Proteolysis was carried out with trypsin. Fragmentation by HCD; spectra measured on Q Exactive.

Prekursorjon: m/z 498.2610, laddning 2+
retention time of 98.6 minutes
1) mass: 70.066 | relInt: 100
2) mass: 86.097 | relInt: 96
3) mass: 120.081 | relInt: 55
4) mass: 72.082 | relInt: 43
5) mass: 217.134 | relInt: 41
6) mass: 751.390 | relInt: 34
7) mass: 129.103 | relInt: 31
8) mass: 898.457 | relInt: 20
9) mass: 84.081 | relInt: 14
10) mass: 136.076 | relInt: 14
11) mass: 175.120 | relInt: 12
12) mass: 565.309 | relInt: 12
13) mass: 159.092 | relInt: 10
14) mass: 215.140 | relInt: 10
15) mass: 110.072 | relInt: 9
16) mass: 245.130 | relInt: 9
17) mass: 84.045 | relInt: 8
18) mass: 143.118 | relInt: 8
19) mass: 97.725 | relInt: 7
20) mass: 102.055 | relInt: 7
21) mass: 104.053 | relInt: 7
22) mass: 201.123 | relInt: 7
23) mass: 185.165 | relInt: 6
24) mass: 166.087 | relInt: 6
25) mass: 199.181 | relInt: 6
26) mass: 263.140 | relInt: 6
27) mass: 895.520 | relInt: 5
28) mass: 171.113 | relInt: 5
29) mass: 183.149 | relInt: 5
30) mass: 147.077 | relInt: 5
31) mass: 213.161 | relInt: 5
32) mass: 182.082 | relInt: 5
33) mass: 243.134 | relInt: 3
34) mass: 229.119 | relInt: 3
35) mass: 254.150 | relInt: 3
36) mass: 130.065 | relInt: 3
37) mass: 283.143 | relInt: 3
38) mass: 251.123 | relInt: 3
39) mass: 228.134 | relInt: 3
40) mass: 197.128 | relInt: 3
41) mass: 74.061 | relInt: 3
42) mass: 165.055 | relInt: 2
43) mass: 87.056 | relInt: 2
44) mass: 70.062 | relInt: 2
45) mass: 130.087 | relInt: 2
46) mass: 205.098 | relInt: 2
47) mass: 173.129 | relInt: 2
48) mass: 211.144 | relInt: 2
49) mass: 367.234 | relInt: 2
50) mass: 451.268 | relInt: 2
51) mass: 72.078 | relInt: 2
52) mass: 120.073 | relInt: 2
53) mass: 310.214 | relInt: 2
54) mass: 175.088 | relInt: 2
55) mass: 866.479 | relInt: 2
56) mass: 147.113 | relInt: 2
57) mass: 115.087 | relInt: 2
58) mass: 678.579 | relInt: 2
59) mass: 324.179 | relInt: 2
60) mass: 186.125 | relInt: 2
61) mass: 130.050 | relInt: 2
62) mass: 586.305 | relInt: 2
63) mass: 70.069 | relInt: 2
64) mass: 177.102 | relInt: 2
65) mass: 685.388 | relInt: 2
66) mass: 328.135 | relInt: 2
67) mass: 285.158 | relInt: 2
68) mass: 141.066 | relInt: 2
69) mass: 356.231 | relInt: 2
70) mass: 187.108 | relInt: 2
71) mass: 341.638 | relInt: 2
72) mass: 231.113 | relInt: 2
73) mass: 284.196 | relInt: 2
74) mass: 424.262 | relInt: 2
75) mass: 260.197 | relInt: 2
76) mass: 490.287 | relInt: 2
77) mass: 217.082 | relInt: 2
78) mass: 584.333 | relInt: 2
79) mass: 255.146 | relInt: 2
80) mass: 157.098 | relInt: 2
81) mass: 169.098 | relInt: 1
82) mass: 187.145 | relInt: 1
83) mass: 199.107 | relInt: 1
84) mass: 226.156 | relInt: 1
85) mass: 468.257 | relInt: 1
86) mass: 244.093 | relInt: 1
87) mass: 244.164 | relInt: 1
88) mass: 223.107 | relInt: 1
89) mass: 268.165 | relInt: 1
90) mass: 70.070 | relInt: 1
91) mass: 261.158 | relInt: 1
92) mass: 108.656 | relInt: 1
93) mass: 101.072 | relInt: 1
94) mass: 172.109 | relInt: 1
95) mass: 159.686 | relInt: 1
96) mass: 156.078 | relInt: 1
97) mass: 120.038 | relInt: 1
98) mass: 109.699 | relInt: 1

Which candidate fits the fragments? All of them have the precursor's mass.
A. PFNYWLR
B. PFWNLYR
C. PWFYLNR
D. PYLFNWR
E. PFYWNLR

B. Matching the b and y ions to the spectrum gives 4 for A, 6 for B, 3 for C, 2 for D and 4 for E.

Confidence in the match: probable
Fragment ions: 175.120 -> y1; 451.268 -> y3; 565.309 -> y4; 751.390 -> y5; 898.457 -> y6; 245.130 -> b2; 217.134 -> a2; 228.134 -> internal-NL; 70.066 -> imm P; 86.097 -> imm L/I; 87.056 -> imm N; 120.081 -> imm F; 136.076 -> imm Y; 159.092 -> imm W